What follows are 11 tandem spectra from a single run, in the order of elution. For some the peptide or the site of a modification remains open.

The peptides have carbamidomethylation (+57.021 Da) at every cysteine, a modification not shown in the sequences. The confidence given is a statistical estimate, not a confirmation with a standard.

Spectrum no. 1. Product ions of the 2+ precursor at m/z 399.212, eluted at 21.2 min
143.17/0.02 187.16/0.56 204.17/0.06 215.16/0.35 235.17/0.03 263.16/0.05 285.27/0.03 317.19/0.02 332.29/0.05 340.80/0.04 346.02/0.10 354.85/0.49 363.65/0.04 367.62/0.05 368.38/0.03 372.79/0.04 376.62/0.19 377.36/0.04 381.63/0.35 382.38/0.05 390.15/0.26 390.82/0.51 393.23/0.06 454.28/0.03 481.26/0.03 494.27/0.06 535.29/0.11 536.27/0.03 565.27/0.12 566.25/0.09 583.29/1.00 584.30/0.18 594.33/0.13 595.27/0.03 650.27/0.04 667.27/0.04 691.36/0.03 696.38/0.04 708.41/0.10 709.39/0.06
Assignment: TLEHINA
Certainty: 99%
Molecular formula: C34H56N10O12; Protein match: Phosphatidylcholine-sterol acyltransferase (LCAT, P04180); Protein's organism: Homo sapiens; Cleavage: one end was not made by the enzyme
Ion assignments:
ion	m/z
a2	187.16
y2	204.17
b2	215.16
y3	317.19
b6++	354.85
precursor-H2O++	390.15
y4	454.28
b4	481.26
y5-H2O	565.27
y5	583.29
y5 isotope	584.30
b5	594.33
b5 isotope	595.27
b6-NH3	691.36
y6	696.38
b6	708.41
b6 isotope	709.39

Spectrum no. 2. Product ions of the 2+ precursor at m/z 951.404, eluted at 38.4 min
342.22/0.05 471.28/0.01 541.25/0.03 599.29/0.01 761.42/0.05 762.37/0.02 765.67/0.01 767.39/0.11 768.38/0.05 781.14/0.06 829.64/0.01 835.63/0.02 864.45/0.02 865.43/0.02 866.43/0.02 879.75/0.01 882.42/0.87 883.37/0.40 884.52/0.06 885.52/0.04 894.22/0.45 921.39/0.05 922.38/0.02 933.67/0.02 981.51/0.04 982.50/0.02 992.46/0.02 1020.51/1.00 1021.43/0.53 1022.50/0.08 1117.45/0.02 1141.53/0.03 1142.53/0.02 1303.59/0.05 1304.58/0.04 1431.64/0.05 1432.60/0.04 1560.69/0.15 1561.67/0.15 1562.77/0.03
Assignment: TMADRGECVPGEQEPEP
Certainty: 99%
Molecular formula: C76H120N22O31S2; Protein match: Protein AMBP (AMBP, P02760); Protein's organism: Homo sapiens; Cleavage: one end was not made by the enzyme
Ion assignments:
ion	m/z
y3	342.22
y4	471.28
y5	599.29
b7	761.42
b7 isotope	762.37
y7-H2O	767.39
y15++	835.63
y8-H2O	864.45
y8	882.42
y8 isotope	883.37
b16++	894.22
b8	921.39
b8 isotope	922.38
y9	981.51
y9 isotope	982.50
a9	992.46
b9	1020.51
b9 isotope	1021.43
b10	1117.45
y10	1141.53
y10 isotope	1142.53
b12	1303.59
b12 isotope	1304.58
b13	1431.64
b13 isotope	1432.60
b14	1560.69
b14 isotope	1561.67

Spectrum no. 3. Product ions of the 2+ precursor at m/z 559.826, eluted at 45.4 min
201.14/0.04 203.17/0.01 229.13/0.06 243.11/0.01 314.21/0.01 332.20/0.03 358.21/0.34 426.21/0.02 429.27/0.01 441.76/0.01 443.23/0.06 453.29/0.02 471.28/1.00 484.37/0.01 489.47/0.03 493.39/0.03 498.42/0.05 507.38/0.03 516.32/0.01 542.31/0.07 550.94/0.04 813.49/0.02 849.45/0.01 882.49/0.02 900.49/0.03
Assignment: VGLGGTKSISIS
Certainty: 90%
Molecular formula: C48H87N13O17; Protein match: Keratin, type II cytoskeletal 2 epidermal (KRT2, P35908); Protein's organism: Homo sapiens; Cleavage: one end was not made by the enzyme
Ion assignments:
ion	m/z
y2-H2O	201.14
b11++	507.38
precursor-H2O++	550.94
b9	813.49
b10-H2O	882.49
b10	900.49

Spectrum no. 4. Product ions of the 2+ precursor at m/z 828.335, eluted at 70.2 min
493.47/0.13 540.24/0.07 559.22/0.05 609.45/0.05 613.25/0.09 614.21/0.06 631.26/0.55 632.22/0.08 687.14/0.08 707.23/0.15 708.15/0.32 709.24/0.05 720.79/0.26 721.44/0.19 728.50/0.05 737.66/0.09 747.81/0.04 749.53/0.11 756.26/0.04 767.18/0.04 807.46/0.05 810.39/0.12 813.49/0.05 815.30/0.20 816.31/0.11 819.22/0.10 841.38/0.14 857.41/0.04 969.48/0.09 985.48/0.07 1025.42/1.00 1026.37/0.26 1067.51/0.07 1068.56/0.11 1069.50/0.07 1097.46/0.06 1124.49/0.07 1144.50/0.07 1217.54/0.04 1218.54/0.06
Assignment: N(+0.98)GQACVPIQQCGCY
Certainty: 80%
Close rivals: NGQ(+0.98)ACVPIQQCGCY 5%
The peaks do not settle the modification site.
Protein match: IgGFc-binding protein (FCGBP, Q9Y6R7); Protein's organism: Homo sapiens
Ion assignments, taking the likeliest candidate:
ion	m/z
y4	559.22
b6-H2O	613.25
b6	631.26
b6 isotope	632.22
y5	687.14
a8	813.49
y6	815.30
y6 isotope	816.31
precursor-H2O++	819.22
b8	841.38
b9	969.48
y8	1025.42
y8 isotope	1026.37
b10	1097.46
y9	1124.49

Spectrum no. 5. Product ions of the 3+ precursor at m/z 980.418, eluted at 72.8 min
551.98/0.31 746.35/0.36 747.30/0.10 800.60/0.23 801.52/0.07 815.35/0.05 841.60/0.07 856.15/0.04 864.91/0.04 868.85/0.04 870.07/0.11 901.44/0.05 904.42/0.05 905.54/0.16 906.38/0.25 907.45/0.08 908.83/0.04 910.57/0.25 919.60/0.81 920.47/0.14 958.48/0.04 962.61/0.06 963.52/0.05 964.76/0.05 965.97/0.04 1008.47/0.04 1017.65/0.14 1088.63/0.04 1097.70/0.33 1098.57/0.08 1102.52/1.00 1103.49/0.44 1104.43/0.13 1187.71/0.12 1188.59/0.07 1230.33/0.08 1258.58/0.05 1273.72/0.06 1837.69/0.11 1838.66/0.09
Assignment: AGDGKLCSDIDECEMGVPVCPPASSKC
Certainty: 90%
Molecular formula: C117H191N33O45S5; Protein match: Pro-epidermal growth factor (EGF, P01133); Protein's organism: Homo sapiens; Cleavage: one end was not made by the enzyme
Ion assignments:
ion	m/z
y10++	551.98
y7	746.35
y7 isotope	747.30
b15++	841.60
b16++	870.07
y8	906.38
y8 isotope	907.45
b17-H2O++	910.57
b17++	919.60
b19-H2O++	1008.47
b19++	1017.65
b20-H2O++	1088.63
b20++	1097.70
y10	1102.52
y10 isotope	1103.49
b23++	1230.33
y12	1258.58
b24++	1273.72
b17	1837.69
b17 isotope	1838.66

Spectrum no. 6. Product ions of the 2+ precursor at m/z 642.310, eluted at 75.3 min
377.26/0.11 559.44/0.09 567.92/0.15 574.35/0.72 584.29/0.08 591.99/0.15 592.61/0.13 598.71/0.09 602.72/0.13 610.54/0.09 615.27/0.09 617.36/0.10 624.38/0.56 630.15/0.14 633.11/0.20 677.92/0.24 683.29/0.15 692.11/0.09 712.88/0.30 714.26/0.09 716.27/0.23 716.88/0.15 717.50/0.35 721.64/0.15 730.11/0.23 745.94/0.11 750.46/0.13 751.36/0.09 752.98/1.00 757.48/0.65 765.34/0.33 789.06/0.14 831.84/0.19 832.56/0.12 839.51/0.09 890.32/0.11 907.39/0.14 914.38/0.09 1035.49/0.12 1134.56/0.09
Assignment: SFECIGNVKVM
Certainty: 30%
Ion assignments:
ion	m/z
y3	377.26
b10++	567.92
y10++	598.71
precursor-H2O++	633.11
b8-NH3	890.32
b8	907.39
b9	1035.49
b10	1134.56

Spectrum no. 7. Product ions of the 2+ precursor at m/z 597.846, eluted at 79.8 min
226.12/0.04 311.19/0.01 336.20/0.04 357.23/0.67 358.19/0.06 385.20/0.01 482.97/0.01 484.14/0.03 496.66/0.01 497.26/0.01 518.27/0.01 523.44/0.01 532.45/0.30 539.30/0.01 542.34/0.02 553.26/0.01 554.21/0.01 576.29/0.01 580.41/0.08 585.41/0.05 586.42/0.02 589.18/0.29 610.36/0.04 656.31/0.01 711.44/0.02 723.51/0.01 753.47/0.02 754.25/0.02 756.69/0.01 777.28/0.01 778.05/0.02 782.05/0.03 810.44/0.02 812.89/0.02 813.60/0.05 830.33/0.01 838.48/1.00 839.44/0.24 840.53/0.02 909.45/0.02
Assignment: DIRVTGPVPGAL
Certainty: 99%
Molecular formula: C53H91N15O16; Protein match: Multimerin-2 (MMRN2, Q9H8L6); Protein's organism: Homo sapiens; Cleavage: one end was not made by the enzyme
Ion assignments:
ion	m/z
y4 or a3	357.23
b11++	532.45
b5	585.41
b5 isotope	586.42
precursor-H2O++	589.18
y7	610.36
b8	838.48
b8 isotope	839.44

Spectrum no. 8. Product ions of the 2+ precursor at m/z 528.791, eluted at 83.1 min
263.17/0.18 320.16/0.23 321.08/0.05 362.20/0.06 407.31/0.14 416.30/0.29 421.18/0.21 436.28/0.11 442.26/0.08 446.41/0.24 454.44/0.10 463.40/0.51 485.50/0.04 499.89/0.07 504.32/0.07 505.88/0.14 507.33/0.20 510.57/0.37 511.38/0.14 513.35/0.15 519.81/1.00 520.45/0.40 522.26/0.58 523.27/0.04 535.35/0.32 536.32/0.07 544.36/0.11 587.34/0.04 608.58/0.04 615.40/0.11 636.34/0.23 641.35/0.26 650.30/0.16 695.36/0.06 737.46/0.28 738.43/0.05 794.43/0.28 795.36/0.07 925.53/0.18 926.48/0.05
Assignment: VPPLQTTGPF
Certainty: 99%
Molecular formula: C50H77N11O14; Protein match: Cubilin (CUBN, O60494); Protein's organism: Homo sapiens; Cleavage: one end was not made by the enzyme
Ion assignments:
ion	m/z
y2	263.17
y3	320.16
b4	407.31
y4	421.18
y5-H2O	504.32
a5	507.33
precursor-H2O++	519.81
y5	522.26
y5 isotope	523.27
b5	535.35
b5 isotope	536.32
b6	636.34
y6	650.30
b7	737.46
b7 isotope	738.43
b8	794.43
b8 isotope	795.36

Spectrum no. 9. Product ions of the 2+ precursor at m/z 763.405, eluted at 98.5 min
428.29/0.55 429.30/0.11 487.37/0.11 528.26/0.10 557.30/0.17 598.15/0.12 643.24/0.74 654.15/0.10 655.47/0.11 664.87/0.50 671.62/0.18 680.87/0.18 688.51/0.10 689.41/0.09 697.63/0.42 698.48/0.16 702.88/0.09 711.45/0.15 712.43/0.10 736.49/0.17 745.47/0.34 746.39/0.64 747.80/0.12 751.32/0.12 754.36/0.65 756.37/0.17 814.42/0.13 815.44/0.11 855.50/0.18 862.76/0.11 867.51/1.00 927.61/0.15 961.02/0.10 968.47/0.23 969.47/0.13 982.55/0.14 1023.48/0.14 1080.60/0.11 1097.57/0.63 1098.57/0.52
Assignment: NLQGGQLGSLEPQAL isolated at M+1
Certainty: 90%
Molecular formula: C65H109N19O23; Protein match: Insulin-like growth factor-binding protein complex acid labile subunit (IGFALS, P35858); Protein's organism: Homo sapiens
Ion assignments:
ion	m/z
y4	428.29
y4 isotope	429.30
y5	557.30
b6	598.15
b7	711.45
b8-NH3	751.32
y8	814.42
b9	855.50
y9	927.61
b10	968.47
b10 isotope	969.47
b11-NH3	1080.60
b11	1097.57
b11 isotope	1098.57

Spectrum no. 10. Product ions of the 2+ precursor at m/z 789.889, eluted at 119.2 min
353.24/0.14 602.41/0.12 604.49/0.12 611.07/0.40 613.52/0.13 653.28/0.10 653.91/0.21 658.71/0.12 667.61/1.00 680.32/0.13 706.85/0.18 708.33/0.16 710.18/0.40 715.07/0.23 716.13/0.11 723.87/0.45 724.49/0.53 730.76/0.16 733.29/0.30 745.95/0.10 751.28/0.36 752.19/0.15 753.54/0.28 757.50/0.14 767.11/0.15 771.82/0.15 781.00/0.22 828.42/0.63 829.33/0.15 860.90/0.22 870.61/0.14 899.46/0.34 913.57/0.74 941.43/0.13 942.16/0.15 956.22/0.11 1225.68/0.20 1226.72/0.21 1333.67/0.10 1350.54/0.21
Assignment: ATTADGYAPEYPLPL
Certainty: 90%
Molecular formula: C73H107N15O24; Protein match: Desmocollin-1 (DSC1, Q08554); Protein's organism: Homo sapiens
Ion assignments:
ion	m/z
y5	602.41
b7	680.32
b8-H2O	733.29
b8	751.28
b8 isotope	752.19
precursor-H2O++	781.00
y7	828.42
y7 isotope	829.33
y8	899.46
b13	1350.54

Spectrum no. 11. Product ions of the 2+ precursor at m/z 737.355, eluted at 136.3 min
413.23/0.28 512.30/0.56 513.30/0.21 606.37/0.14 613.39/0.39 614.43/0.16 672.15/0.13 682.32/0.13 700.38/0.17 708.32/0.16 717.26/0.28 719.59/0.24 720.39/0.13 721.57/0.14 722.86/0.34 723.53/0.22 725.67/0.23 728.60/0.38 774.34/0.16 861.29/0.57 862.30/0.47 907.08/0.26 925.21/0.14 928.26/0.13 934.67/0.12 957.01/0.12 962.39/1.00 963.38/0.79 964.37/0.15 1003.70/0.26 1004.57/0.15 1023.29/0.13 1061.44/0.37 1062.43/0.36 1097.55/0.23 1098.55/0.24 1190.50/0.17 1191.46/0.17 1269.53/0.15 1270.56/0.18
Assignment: AVIEVTSGGPWGDW
Certainty: 99%
Molecular formula: C68H96N16O21; Protein match: Vitelline membrane outer layer protein 1 homolog (VMO1, Q7Z5L0); Protein's organism: Homo sapiens; Cleavage: one end was not made by the enzyme
Ion assignments:
ion	m/z
b4	413.23
b5	512.30
b5 isotope	513.30
b6	613.39
b6 isotope	614.43
b7-H2O	682.32
b7	700.38
y6	717.26
precursor-H2O++	728.60
y7	774.34
y8	861.29
y9	962.39
y9 isotope	963.38
y10	1061.44
b11	1097.55
y11	1190.50
b13	1269.53

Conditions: Sample from Homo sapiens. The study asks whether a non-polymerizing form of uromodulin that keeps the external hydrophobic patch (THP+EHP) exists in urine and serum. Uromodulin was immunoprecipitated from human urine (after removing polymerizing THP) or from serum and digested with trypsin or chymotrypsin to map its C terminus by LC-MS/MS with different fragmentation modes. Experimental condition: method: Orbitrap Fusion Lumos, chymotrypsin digest, CID. The peptides come from proteins digested with chymotrypsin. Ion dissociation was performed by CID. Fragment tolerance: 0.5 m/z.